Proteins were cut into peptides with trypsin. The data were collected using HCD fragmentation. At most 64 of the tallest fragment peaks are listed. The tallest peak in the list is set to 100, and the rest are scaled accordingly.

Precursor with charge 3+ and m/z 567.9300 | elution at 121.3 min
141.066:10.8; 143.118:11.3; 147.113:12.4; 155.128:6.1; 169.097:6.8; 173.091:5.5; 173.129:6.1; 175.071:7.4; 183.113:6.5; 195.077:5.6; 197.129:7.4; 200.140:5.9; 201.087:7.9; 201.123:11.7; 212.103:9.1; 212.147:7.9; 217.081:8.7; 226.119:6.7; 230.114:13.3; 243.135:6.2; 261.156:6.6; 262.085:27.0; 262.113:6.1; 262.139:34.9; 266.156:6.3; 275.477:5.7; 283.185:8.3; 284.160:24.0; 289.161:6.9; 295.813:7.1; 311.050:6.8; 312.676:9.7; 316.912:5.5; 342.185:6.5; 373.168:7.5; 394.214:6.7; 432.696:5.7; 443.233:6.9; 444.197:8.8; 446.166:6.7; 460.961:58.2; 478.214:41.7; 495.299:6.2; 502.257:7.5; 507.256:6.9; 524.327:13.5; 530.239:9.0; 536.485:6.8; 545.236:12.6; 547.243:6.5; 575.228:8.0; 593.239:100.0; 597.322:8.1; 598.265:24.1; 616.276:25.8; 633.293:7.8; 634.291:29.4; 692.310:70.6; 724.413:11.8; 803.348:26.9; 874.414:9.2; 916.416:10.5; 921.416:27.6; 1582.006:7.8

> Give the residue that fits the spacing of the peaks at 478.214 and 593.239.
Gap 115.025: asparagine (N) with deamidation, residue mass 115.027.

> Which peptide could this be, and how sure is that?
1. TC[+57.0215]TTVAFTQVN[+0.9840]SEDK | 90%

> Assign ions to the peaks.
| m/z | ion |
|---|---|
| 147.113 | y1 |
| 262.139 | y2 |
| 478.214 | y4 |
| 593.239 | y5 |
| 692.310 | y6 |
| 921.416 | y8 |
| 262.085 | b2 |
| 634.291 | b6 |
| 373.168 | y3-H2O |
| 575.228 | y5-H2O |
| 803.348 | y7-NH3 |
| 446.166 | b4-H2O |
| 545.236 | b5-H2O |
| 616.276 | b6-H2O |
| 173.129 | internal TV-CO |
| 183.113 | internal TV-H2O |
| 201.123 | internal TV |
| 212.103 | internal TQ-H2O |
| 217.081 | internal SE |
| 230.114 | internal TQ |